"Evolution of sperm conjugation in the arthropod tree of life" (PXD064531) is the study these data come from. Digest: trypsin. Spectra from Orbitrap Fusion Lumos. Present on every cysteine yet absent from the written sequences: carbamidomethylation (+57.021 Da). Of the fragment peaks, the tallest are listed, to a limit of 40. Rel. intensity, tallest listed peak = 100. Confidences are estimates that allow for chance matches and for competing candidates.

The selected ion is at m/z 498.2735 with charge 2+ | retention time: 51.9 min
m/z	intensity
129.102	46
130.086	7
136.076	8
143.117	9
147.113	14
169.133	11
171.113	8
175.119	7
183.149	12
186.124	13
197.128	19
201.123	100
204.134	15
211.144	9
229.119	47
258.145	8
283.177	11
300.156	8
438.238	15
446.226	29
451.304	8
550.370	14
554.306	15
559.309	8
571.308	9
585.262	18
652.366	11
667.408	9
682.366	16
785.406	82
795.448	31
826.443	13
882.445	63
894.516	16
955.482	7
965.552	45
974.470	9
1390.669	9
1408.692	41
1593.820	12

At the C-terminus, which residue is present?
Residue: lysine (K).

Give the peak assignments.
147.113: y1, 446.226: y4, 559.309: y5, 785.406: y7, 211.144: b2, 129.102: y1-H2O, 130.086: y1-NH3, 183.149: a2

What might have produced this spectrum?
  LPPEIPSDK (confident)
Probable second peptide in the scan: VEEAVAVLQAHQAK, charge 3, m/z 498.27; its peaks: 229.119: b2, 554.306: y5, 682.366: y6, 795.448: y7, 894.516: y8, 965.552: y9